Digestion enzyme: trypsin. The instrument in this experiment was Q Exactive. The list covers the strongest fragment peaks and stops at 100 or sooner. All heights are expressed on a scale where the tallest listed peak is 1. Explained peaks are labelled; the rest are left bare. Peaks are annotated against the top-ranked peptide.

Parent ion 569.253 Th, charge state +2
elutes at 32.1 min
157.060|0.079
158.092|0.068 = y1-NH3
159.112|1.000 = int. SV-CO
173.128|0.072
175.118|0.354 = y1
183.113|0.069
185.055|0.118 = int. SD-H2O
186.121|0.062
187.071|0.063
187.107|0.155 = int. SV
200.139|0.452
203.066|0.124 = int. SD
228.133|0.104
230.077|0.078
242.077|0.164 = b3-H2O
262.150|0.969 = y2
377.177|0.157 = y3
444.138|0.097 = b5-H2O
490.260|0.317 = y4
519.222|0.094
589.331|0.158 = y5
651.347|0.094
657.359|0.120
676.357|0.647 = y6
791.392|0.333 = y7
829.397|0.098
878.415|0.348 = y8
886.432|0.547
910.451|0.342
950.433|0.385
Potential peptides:
  GSDSDSVIDSR - 99%
PTMs: none; Monoisotopic mass: 1136.4946 Da; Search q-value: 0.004; Measured neutral mass: 1136.491 Da